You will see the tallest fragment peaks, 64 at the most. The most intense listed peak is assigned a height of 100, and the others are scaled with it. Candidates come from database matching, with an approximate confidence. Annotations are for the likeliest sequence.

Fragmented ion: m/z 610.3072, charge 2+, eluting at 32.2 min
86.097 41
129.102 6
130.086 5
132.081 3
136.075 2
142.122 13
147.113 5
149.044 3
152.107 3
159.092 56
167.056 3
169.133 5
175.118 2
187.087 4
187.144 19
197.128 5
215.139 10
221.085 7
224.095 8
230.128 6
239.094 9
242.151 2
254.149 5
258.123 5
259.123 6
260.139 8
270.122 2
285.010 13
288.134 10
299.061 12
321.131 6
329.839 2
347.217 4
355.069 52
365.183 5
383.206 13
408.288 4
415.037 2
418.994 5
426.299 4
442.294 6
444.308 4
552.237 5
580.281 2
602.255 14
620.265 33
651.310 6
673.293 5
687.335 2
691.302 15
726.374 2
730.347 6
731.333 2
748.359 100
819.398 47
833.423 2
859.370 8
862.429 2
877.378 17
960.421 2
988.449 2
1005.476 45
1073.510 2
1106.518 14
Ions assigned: 147.113: y1, 552.237: y5, 651.310: y6, 748.359: y7, 819.398: y8, 1005.476: y9, 1106.518: y10, 215.139: b2, 1073.510: b10, 129.102: y1-H2O, 130.086: y1-NH3, 730.347: y7-H2O, 731.333: y7-NH3, 988.449: y9-NH3, 197.128: b2-H2O, 383.206: b3-H2O, 187.144: a2, 230.128: WA-CO internal, 254.149: PVG internal, 258.123: WA internal, 260.139: TW-CO internal, 270.122: TW-H2O internal, 288.134: TW internal, 602.255: PVGNPD[Cation:Na] internal, 86.097: L/I immonium, 159.092: W immonium
Peptide candidates:
1. ITWAPVGNPDK + a sodium ion in place of a proton (+21.982 Da) (site open) 0.90

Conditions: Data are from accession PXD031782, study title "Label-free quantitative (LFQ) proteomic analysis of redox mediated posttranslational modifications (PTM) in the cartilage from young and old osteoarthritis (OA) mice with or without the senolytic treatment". Organism of origin: Mus musculus. Recorded for this sample: strain: C57BL/6; material: knee joint cartilage; health: osteoarthritis (anterior cruciate ligament transection). Digestion was done with trypsin. Tandem mass spectra were obtained on Q Exactive HF.